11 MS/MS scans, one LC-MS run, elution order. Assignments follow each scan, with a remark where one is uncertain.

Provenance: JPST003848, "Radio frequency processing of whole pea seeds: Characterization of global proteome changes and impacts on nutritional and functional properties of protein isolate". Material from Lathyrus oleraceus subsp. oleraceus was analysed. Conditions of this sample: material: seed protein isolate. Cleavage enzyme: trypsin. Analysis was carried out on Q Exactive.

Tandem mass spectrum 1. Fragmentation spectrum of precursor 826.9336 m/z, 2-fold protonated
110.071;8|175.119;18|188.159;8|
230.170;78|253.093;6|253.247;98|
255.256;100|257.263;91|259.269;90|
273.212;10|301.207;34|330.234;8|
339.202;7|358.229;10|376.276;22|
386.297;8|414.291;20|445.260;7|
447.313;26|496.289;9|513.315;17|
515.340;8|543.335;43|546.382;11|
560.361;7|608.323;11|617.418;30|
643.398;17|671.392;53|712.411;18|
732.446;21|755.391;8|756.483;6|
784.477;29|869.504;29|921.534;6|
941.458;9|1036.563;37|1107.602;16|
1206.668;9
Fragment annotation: 230.17 [intact tag]; 712.41 [y6]; 175.12 [y1]; 513.32 [y4]; 608.32 [b3]; 358.23 [b1]; 941.46 [b6]; 496.29 [y4-NH3]; 755.39 [b4]; 330.23 [a1]; 445.26 [b2]
Rank 1: (+229.16)-QSYFAN(+0.98)AQPLQR
Assignment confidence: strong, 90%
Chemical formula: C71[13C]4H114N19[15N]O22; Precursor mass error: +0.3 ppm; Stretches of unproven order: A5-N6, A7-Q8, P9-Q11

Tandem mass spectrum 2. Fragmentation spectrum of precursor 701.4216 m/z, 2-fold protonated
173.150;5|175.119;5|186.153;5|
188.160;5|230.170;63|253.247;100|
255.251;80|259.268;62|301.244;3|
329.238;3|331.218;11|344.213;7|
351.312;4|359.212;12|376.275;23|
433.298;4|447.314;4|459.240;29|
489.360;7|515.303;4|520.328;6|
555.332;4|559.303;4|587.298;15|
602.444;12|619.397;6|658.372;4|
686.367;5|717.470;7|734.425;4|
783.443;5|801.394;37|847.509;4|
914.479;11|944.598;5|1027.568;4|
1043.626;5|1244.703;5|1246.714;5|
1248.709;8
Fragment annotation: 230.17 [intact tag]; 376.28 [y1]; 359.21 [b1]; 331.22 [a1]; 520.33 [y3]; 619.40 [y4]; 783.44 [b5]; 1043.63 [y8]; 847.51 [y6]; 734.43 [y5]; 433.30 [y2]; 555.33 [b3]
Rank 1: (+229.16)-EPVLDVSGK(+229.16)
Assignment confidence: strong, 90%
Chemical formula: C57[13C]8H110N12[15N]2O19; Precursor mass error: +0.4 ppm; Organism: Pisum sativum; Stretches of unproven order: P2-V3

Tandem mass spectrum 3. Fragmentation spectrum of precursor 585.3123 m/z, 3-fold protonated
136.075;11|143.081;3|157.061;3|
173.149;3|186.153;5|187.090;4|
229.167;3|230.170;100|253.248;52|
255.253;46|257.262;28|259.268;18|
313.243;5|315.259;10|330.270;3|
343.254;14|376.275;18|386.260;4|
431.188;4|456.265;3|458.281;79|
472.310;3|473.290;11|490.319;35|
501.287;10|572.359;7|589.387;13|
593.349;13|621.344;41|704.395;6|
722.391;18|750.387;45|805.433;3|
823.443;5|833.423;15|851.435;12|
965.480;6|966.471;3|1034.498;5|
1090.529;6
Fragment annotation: nothing assigned
Rank 1: unidentified

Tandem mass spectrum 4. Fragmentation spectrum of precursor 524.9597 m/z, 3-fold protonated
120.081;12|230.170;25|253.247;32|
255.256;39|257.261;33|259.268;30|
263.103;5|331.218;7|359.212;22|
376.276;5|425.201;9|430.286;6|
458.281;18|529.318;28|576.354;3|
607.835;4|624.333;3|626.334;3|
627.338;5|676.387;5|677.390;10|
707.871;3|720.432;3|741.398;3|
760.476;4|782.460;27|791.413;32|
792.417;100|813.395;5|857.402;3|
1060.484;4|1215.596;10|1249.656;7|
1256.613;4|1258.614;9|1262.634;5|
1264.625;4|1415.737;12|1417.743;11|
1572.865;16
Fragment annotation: 529.32 [b3]; 230.17 [intact tag]; 359.21 [b1]; 458.28 [b2]; 1572.87 [p]; 120.08 [Imm-F]; 331.22 [a1]; 430.29 [a2]; 376.28 [y1]; 676.39 [b4]; 813.40 [b5]; 760.48 [y5]; 607.84 [y9++]; 576.35 [y3]
Rank 1: (+229.16)-EVAFDIAAEK(+229.16) plus a sodium ion in place of a proton (+21.982 Da), site not determined
Assignment confidence: strong, 90%
Organism: Pisum sativum

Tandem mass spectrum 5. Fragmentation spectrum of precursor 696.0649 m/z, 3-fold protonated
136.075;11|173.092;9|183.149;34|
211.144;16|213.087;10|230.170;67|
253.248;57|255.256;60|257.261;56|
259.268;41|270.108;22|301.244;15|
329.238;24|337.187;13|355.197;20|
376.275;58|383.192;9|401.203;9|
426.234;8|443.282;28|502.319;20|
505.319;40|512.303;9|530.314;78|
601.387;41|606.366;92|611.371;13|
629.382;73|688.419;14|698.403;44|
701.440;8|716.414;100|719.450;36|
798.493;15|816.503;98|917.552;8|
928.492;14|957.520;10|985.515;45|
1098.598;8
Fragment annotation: 716.41 [b5]; 816.50 [y5]; 606.37 [y3]; 530.31 [b3]; 629.38 [b4]; 230.17 [intact tag]; 376.28 [y1]; 985.52 [b8]; 698.40 [b5-H2O]; 601.39 [a4]; 505.32 [y2]; 719.45 [y4]; 183.15 [int PL-CO]; 443.28 [b2]; 329.24 [b1]; 270.11 [int PN(+0.98)G]; 502.32 [a3]; 211.14 [int PL]; 798.49 [y5-H2O]; 301.24 [a1]; 688.42 [a5]; 928.49 [b7]; 611.37 [b4-H2O]; 213.09 [int PN(+0.98)]; 957.52 [a8]; 512.30 [b3-H2O]; 383.19 [int PN(+0.98)GL]; 173.09 [int AT]; 701.44 [y4-H2O]; 917.55 [y6]; 1098.60 [b9]
Rank 1: (+229.16)-VNSVSPN(+0.98)GLATPLTEK(+229.16)
Assignment confidence: very strong, 98%
Chemical formula: C86[13C]8H158N20[15N]2O30; Precursor mass error: +0.3 ppm; Stretches of unproven order: P6-N7

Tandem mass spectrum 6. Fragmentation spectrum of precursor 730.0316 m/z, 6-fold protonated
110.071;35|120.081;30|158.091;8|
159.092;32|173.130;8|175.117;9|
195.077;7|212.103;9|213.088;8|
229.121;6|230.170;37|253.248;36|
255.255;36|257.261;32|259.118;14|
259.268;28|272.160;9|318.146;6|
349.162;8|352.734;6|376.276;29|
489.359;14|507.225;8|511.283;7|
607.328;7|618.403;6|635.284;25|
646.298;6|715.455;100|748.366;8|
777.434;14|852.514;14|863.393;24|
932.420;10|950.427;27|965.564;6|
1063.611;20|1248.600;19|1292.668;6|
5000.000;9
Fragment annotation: 715.46 [y4]; 230.17 [intact tag]; 110.07 [Imm-H]; 159.09 [Imm-W]; 376.28 [y1]; 950.43 [b6]; 635.28 [b3]; 863.39 [b5]; 1063.61 [y7]; 1248.60 [b9]; 489.36 [y2]; 852.51 [y5]; 932.42 [b6-H2O]; 212.10 [int NP]; 272.16 [int GLT]; 507.23 [b2]; 748.37 [b4]; 349.16 [int PNH]; 213.09 [int PD]; 618.40 [y3]; 229.12 [int LD]
Rank 1: [+229.1629]-QC[+45.9877]QLDSINALEPDHRVESEAGLTETWNPNHPELK[+229.1629]
Assignment confidence: strong, 90%

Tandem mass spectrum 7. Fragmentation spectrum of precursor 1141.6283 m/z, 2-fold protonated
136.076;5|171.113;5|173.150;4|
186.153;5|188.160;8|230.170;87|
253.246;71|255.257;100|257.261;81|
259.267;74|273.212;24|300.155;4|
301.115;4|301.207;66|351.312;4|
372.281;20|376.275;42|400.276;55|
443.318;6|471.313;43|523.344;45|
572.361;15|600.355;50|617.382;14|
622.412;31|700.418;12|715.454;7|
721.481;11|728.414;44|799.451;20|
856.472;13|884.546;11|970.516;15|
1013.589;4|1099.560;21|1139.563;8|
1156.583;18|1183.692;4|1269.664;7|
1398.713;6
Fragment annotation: 230.17 [intact tag]; 301.21 [b1]; 400.28 [b2]; 600.36 [b4]; 523.34 [y2]; 728.41 [b5]; 471.31 [b3]; 376.28 [y1]; 622.41 [y3]; 273.21 [a1]; 1099.56 [b9]; 372.28 [a2]; 799.45 [b6]; 1156.58 [b10]; 970.52 [b8]; 572.36 [a4]; 856.47 [b7]; 700.42 [a5]; 884.55 [y5]; 721.48 [y4]; 1139.56 [b10-NH3]; 1269.66 [b11]; 1398.71 [b12]; 443.32 [a3]; 136.08 [Imm-Y]; 171.11 [int VA]; 1013.59 [y6]; 1183.69 [y8]; 300.16 [int VAE]; 301.12 [int GNE]
Rank 1: (+229.16)-AVAEQAGNEGLEYVVFK(+229.16)
Assignment confidence: very strong, 99%
Chemical formula: C98[13C]8H166N22[15N]2O31; Precursor mass error: +2.7 ppm; Organism: Pisum sativum; Stretches of unproven order: none

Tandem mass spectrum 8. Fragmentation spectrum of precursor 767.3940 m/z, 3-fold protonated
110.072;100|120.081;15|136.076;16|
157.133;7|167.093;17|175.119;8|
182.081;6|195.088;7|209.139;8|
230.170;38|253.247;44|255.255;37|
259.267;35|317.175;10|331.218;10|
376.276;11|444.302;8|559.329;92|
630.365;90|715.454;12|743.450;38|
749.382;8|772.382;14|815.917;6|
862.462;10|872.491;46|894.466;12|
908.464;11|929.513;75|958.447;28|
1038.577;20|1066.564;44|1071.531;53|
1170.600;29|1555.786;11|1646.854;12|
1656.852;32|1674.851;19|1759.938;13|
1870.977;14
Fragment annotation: 110.07 [Imm-H]; 559.33 [b3]; 630.37 [b4]; 929.51 [b7]; 1071.53 [y10-CH4SO]; 872.49 [b6]; 1066.56 [b8]; 743.45 [b5]; 230.17 [intact tag]; 1656.85 [b14-H2O]; 1170.60 [y11-CH4SO]; 958.45 [y9-CH4SO]; 1038.58 [a8]; 1674.85 [b14]; 167.09 [int GH-CO]; 136.08 [Imm-Y]; 1870.98 [b16-CH4SO]; 1646.85 [a14]; 715.45 [a5]; 894.47 [b15++]; 1555.79 [b13-H2O]; 331.22 [b1]; 444.30 [b2]; 195.09 [int GH]; 182.08 [y1]
Rank 1: (+229.16)-TLDAIEGHVLGESTLM(+15.99)AIY, carrying a sodium ion in place of a proton (+21.982 Da) at an undetermined site
Assignment confidence: strong, 90%
Organism: Pisum sativum

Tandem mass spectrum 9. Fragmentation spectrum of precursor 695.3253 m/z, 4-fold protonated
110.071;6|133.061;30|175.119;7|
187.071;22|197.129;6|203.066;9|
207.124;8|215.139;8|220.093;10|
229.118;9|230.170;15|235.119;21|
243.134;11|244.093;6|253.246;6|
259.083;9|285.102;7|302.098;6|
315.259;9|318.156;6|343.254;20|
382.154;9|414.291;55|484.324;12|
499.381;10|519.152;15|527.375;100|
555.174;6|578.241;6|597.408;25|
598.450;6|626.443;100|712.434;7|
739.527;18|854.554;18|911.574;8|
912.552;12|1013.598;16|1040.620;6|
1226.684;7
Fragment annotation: 626.44 [b4]; 527.38 [b3]; 414.29 [b2]; 133.06 [y1]; 187.07 [int GE]; 235.12 [int PH]; 343.25 [b1]; 854.55 [b6]; 739.53 [b5]; 230.17 [intact tag]; 243.13 [int EL]; 220.09 [y2]; 499.38 [a3]; 382.15 [int PHM[+15.9949]]; 229.12 [int ID]; 203.07 [y2-NH3]; 315.26 [a1]; 911.57 [b7]; 207.12 [int PH-CO]; 215.14 [int EL-CO]; 1226.68 [b10]; 285.10 [int HM[+15.9949]]; 244.09 [int GEG]; 578.24 [y6]; 598.45 [a4]; 302.10 [int DGE]; 110.07 [Imm-H]; 1040.62 [b8]
Rank 1: [+229.1629]-IALVIDGEGELEMAC[+45.9877]PHM[+15.9949]PSSSSN
Assignment confidence: very weak, 35%
Close rivals: [+229.1629]-IALVIDGEGELEM[+15.9949]AC[+45.9877]PHMPSSSSN - very weak, 35%; [+229.1629]-IALVIDGEGELEMAC[+45.9877]PH[+15.9949]MPSSSSN - very weak, 10%; [+229.1629]-IALVIDGEGELEMAC[+45.9877]P[+15.9949]HMPSSSSN - very weak, 5%
The fragments leave the site open.
Organism: Pisum sativum

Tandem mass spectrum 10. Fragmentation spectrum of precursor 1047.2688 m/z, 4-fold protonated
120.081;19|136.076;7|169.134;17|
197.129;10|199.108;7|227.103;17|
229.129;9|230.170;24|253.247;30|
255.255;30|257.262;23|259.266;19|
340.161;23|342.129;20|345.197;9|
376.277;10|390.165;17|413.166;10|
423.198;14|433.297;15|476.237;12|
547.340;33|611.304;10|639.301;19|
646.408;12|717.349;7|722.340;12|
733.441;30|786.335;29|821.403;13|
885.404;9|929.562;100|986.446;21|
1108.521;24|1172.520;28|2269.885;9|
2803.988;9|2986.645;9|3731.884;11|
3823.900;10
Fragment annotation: 929.56 [y7]; 547.34 [y3]; 733.44 [y5]; 786.34 [b4]; 1172.52 [b8]; 230.17 [intact tag]; 1108.52 [b8-CH4SO]; 340.16 [int PNQ]; 986.45 [b6]; 342.13 [int DPE]; 639.30 [b3]; 120.08 [Imm-F]; 390.17 [int PEY]; 227.10 [int PE]; 169.13 [int PV-CO]; 433.30 [y2]; 821.40 [b5-CH4SO]; 476.24 [b2]; 646.41 [y4]; 722.34 [b4-CH4SO]; 376.28 [y1]; 611.30 [a3]; 197.13 [int PV]; 413.17 [int ADPE]; 345.20 [b1]; 885.40 [b5]; 136.08 [Imm-Y]; 717.35 [int PEYVEV]; 199.11 [int PE-CO]
Rank 1: (+229.16)-DMYM(+15.99)VTADPEDAPNQPEYVEVGFELGIPVSVNGK(+229.16) selected as M+1
Assignment confidence: strong, 85%
Chemical formula: C180[13C]8H288N40[15N]2O61S2; Organism: Pisum sativum; Stretches of unproven order: A7-D8, P9-I27, P28-V29

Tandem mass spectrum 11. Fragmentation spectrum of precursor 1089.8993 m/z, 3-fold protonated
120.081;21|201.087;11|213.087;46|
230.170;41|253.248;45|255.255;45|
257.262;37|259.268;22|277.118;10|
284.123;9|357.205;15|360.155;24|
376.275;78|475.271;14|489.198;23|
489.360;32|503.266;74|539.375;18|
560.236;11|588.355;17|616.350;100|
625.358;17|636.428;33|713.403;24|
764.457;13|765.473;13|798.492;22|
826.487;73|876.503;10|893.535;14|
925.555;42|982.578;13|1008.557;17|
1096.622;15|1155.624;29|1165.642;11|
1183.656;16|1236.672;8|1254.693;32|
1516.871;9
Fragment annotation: 616.35 [b4]; 376.28 [y1]; 503.27 [b3]; 826.49 [b6]; 213.09 [int PD]; 925.56 [b7]; 230.17 [intact tag]; 636.43 [y3]; 1254.69 [b11]; 489.36 [y2]; 1155.62 [y7]; 713.40 [b5]; 360.16 [int PDF]; 489.20 [int PDFE]; 798.49 [a6]; 120.08 [Imm-F]; 588.36 [a4]; 1008.56 [y6]; 1183.66 [b10]; 1096.62 [b9]; 893.54 [y5]; 475.27 [a3]; 765.47 [y4]; 982.58 [b8]; 560.24 [int PDFEA]; 201.09 [int EA]; 1165.64 [b10-H2O]; 876.50 [y5-NH3]; 277.12 [int FE]; 284.12 [int APD]; 1236.67 [b11-H2O]
Rank 1: (+229.16)-SGELPLVGNSAPDFEAEAVFDQEFIK(+229.16)
Assignment confidence: very strong, 99%
Chemical formula: C143[13C]8H229N31[15N]2O47; Precursor mass error: +0.2 ppm; Stretches of unproven order: S1-E3, P12-V19